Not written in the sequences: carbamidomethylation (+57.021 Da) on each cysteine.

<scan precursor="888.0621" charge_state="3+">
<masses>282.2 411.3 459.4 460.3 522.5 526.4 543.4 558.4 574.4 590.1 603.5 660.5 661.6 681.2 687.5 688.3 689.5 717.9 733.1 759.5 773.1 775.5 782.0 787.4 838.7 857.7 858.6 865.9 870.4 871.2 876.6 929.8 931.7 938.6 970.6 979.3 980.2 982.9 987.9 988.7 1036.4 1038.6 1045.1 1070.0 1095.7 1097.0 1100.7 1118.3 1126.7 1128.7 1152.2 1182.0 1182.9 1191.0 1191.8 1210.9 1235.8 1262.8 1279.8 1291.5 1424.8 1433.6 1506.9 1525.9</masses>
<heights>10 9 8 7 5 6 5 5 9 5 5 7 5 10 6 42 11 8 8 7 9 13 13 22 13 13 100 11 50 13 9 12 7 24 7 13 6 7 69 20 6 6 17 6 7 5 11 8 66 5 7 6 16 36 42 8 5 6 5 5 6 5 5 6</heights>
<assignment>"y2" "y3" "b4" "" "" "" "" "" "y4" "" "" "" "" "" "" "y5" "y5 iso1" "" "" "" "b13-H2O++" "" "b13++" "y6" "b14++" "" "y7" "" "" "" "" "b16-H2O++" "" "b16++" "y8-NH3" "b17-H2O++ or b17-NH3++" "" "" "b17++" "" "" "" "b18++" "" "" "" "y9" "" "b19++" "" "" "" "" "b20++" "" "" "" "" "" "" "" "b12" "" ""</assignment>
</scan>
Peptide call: EQSNHNICYADTEIEAVNYEPR(+10)
How sure: high
Intensity explained: 56%; Bond coverage: 10 of 21; Protein match: Transcriptional regulator, GntR family protein (NWMN_1186, A0A0H3K8E7); Precursor neutral mass: 2661.164 Da

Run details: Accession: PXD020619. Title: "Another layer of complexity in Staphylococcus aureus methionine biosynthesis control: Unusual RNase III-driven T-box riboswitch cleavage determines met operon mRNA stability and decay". Taxonomy: Staphylococcus aureus subsp. aureus str. Newman. The sample: strain: Newman; material: cells; medium: chemically defined medium without methionine; treatment: methionine addition after methionine deprivation; dose: 10 mM methionine. Peptides were produced with trypsin as the protease. The fragment scans are low resolution (about ±0.5 m/z).